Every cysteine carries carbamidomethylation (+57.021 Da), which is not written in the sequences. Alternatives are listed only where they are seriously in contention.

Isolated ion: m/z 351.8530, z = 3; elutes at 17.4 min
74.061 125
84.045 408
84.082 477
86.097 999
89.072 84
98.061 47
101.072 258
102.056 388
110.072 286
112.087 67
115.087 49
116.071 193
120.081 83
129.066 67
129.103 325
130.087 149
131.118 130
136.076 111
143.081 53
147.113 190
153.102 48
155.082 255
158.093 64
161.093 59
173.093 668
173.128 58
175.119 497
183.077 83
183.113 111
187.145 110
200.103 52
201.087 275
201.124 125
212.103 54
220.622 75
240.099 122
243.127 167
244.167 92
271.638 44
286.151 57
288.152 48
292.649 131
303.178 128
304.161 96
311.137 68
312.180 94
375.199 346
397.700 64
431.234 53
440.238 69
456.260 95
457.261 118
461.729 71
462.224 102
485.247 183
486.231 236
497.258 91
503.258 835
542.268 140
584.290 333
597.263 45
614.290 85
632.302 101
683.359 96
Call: LQEVSGHQR
How sure: 0.99
Elemental formula: C43H72N16O15; Calculated mass: 1052.5363 Da; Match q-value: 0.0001; Protein's organism: Mus musculus; Measured neutral mass: 1052.537 Da; Residues the ladder does not order: L1-E3
Ions assigned: 86.097 [imm L/I]; 175.119 [y1]; 84.045 [imm E-H2O]; 102.056 [imm E]; 584.290 [y5]; 110.072 [imm H]; 101.072 [imm Q]; 292.649 [y5 2+]; 303.178 [y2]; 462.224 [y8-NH3 2+]; 683.359 [y6]; 497.258 [y4]; 220.622 [y3 2+]; 461.729 [y8-H2O 2+]; 440.238 [y3]; 112.087 [imm R-NH3]; 397.700 [y7-H2O 2+]; 158.093 [y1-NH3]; 286.151 [y2-NH3]

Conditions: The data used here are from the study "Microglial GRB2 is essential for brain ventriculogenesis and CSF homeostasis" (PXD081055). The specimen is from Mus musculus. Sample conditions: material: whole brain; genotype: wild type (Grb2 fl/fl control). Proteins were subjected to digestion with trypsin. Fragmentation by HCD; spectra measured on Q Exactive Plus.